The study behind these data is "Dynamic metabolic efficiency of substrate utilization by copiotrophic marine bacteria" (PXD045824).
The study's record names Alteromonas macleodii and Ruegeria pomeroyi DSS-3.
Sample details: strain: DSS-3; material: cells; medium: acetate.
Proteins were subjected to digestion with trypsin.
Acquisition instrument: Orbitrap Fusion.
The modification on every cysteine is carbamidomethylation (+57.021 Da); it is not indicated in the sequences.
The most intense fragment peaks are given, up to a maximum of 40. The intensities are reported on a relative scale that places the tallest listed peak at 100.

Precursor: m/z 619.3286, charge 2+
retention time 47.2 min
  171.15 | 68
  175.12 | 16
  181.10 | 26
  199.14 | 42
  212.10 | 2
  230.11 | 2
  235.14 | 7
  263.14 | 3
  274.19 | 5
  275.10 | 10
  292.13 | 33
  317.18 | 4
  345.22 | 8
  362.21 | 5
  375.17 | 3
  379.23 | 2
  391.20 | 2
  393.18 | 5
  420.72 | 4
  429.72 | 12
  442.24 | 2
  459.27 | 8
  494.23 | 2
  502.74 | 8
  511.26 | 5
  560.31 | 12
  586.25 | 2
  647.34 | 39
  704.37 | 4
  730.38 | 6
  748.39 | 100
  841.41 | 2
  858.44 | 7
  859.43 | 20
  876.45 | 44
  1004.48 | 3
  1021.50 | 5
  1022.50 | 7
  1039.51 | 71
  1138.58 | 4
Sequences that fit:
1. VVYQTSTNAVR - 99%
Mods: none
Calculated monoisotopic mass: 1236.6463 Da
Mass error: -2.9 ppm
Matched intensity: 89%
Cleavages seen: 10 of 10
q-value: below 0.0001
Source protein: Peptide/opine/nickel uptake family ABC transporter, periplasmic substrate-binding protein (SPO2814, Q5LPN4)
Protein positions: 402-412
Neutral mass: 1236.643 Da
Residues the ladder does not order: none
Identified fragments:
  171.15 | 68 "a2"
  175.12 | 16 "y1"
  181.10 | 26 "?"
  199.14 | 42 "b2"
  212.10 | 2 "internal QT-H2O"
  230.11 | 2 "internal QT"
  235.14 | 7 "internal VY-CO"
  263.14 | 3 "internal VY"
  274.19 | 5 "y2"
  275.10 | 10 "?"
  292.13 | 33 "internal YQ"
  317.18 | 4 "?"
  345.22 | 8 "y3"
  362.21 | 5 "b3"
  375.17 | 3 "internal YQT-H2O"
  379.23 | 2 "?"
  391.20 | 2 "internal VYQ"
  393.18 | 5 "internal YQT"
  420.72 | 4 "?"
  429.72 | 12 "y8-H2O++"
  442.24 | 2 "y4-NH3"
  459.27 | 8 "y4"
  494.23 | 2 "?"
  502.74 | 8 "?"
  511.26 | 5 "y9-H2O++"
  560.31 | 12 "y5"
  586.25 | 2 "?"
  647.34 | 39 "y6"
  704.37 | 4 "?"
  730.38 | 6 "y7-H2O"
  748.39 | 100 "y7"
  841.41 | 2 "?"
  858.44 | 7 "y8-H2O"
  859.43 | 20 "y8-NH3"
  876.45 | 44 "y8"
  1004.48 | 3 "?"
  1021.50 | 5 "y9-H2O"
  1022.50 | 7 "y9-NH3"
  1039.51 | 71 "y9"
  1138.58 | 4 "y10"